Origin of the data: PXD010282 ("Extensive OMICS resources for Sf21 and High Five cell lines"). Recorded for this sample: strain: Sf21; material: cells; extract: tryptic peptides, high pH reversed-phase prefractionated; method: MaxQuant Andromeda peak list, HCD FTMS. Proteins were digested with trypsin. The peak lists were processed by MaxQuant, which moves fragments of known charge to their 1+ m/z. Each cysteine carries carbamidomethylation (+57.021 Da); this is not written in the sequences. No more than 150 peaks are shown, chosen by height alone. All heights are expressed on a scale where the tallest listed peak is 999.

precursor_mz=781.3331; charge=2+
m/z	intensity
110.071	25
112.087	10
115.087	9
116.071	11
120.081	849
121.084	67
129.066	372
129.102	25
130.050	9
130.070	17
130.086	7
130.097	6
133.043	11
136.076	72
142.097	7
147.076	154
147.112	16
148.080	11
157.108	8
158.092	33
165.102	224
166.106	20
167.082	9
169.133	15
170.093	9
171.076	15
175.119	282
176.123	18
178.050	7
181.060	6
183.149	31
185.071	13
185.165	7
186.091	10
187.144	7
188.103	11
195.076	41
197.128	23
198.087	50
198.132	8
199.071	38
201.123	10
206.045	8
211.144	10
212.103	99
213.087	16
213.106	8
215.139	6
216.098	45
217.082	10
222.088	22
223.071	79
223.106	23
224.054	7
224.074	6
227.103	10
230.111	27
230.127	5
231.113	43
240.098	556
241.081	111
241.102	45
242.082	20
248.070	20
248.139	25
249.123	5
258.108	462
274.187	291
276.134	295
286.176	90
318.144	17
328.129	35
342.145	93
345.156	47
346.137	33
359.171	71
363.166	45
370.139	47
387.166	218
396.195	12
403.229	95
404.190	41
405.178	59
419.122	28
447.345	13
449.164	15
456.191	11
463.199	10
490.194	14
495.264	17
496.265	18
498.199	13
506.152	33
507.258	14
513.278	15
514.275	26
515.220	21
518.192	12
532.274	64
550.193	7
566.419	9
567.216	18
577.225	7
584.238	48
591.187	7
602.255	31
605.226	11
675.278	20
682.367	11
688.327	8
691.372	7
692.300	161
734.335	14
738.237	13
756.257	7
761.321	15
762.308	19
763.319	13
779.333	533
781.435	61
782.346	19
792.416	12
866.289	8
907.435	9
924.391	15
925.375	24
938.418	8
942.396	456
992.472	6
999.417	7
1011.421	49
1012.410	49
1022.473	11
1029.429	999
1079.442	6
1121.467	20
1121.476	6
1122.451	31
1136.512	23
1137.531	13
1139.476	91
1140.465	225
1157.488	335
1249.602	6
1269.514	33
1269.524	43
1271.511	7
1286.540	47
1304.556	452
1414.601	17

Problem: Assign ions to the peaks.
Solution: 175.119 -> y1 | 274.187 -> y2 | 403.229 -> y3 | 532.274 -> y4 | 692.300 -> y5 | 779.333 -> y6 | 942.396 -> y7 | 1029.429 -> y8 | 515.220 -> y8²⁺ | 1157.488 -> y9 | 1304.556 -> y10 | 258.108 -> b2 | 405.178 -> b3 | 157.108 -> y1-H2O | 158.092 -> y1-NH3 | 675.278 -> y5-NH3 | 761.321 -> y6-H2O | 762.308 -> y6-NH3 | 924.391 -> y7-H2O | 925.375 -> y7-NH3 | 1011.421 -> y8-H2O | 1012.410 -> y8-NH3 | 1139.476 -> y9-H2O | 1140.465 -> y9-NH3 | 1286.540 -> y10-H2O | 1414.601 -> y11-H2O | 240.098 -> b2-H2O | 241.081 -> b2-NH3 | 387.166 -> b3-H2O | 602.255 -> b5-H2O | 230.111 -> a2 | 188.103 -> QS-CO internal | 198.087 -> QS-H2O internal | 216.098 -> QS internal | 248.070 -> SC internal | 248.139 -> QF-CO internal | 276.134 -> QF internal | 345.156 -> FQS-H2O internal | 363.166 -> FQS internal | 404.190 -> QFQ internal | 419.122 -> CEE internal | 506.152 -> SCEE internal | 518.192 -> CEEV internal | 112.087 -> immonium R-NH3 | 120.081 -> immonium F | 133.043 -> immonium C(cam) | 136.076 -> immonium Y | 121.084 -> immonium F iso1 | 176.123 -> y1 iso1 | 241.102 -> b2-H2O iso1 | 242.082 -> b2-NH3 iso1

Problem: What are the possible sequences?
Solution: EQFQSYSCEEVR
Est. probability: 99%
Runners-up: none close

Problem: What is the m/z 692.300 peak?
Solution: m/z 692.300 is labelled y5, which refers to the last 5 residues (CEEVR), charge 1+.

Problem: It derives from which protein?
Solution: SFRICE_005946 (SFRICE_005946, A0A2H1VB58, Spodoptera frugiperda), residues 696 to 707; number of other genes with the same peptide: 1.

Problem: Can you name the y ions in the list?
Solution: y1, y2, y3, y4, y5, y6, y7, y8, y9 and y10.

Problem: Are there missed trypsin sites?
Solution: Missed sites: 0.